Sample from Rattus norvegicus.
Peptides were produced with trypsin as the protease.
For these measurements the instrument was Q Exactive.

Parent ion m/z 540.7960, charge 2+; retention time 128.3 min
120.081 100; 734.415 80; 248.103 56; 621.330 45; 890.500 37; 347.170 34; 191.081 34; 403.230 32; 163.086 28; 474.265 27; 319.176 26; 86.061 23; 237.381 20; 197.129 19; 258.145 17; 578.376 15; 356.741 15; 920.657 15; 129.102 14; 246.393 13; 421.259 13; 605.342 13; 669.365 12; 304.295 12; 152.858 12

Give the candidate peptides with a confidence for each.
[+43.0058]-FGVIFAGAQK, probability 0.85

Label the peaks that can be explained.
imm(F) at 120.081; y7 at 734.415; b2 at 248.103; y6 at 621.330; y9 at 890.500; b3 at 347.170; b1 at 191.081; y4 at 403.230; a1 at 163.086; y5 at 474.265; a3 at 319.176; y2-NH3 at 258.145; y1-H2O at 129.102

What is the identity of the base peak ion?
The ion observed at m/z 120.081 is imm(F). It represents the immonium ion of phenylalanine.

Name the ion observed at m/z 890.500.
m/z 890.500 is labelled y9, which refers to the last 9 residues (GVIFAGAQK), charge 1+.

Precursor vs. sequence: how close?
The computed m/z is 540.7955; the error is therefore +1.0 ppm.